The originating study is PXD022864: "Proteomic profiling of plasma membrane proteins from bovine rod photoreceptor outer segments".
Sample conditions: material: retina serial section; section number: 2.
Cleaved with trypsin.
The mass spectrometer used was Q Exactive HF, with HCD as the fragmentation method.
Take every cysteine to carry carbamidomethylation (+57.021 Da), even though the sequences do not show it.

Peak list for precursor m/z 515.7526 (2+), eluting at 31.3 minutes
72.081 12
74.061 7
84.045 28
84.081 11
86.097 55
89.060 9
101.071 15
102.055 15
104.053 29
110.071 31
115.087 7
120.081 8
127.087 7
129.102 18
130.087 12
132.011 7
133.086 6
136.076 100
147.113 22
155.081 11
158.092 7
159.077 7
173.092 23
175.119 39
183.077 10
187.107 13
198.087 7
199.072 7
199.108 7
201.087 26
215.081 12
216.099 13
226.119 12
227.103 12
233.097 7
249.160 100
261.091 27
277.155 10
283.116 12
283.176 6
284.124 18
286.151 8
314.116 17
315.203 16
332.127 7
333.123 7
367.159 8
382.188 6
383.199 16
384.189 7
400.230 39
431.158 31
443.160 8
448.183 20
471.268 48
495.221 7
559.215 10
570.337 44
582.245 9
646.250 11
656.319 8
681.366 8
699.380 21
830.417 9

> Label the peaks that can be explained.
72.081 is imm V | 84.045 is imm E-H2O | 101.071 is imm Q | 102.055 is a1 | 104.053 is imm M | 158.092 is y1-NH3 | 173.092 is a2 | 175.119 is y1 | 183.077 is b2-H2O | 201.087 is b2 | 277.155 is y5-NH3++ | 286.151 is y2-NH3 | 314.116 is b3-H2O | 332.127 is b3 | 383.199 is y3-NH3 | 400.230 is y3 | 443.160 is b4-H2O | 471.268 is y4 | 570.337 is y5 | 681.366 is y6-H2O | 699.380 is y6 | 830.417 is y7

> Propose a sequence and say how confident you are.
1. EAMEVAPQR	very strong

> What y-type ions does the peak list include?
y1, y3, y4, y5, y6 and y7.

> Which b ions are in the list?
b2 and b3.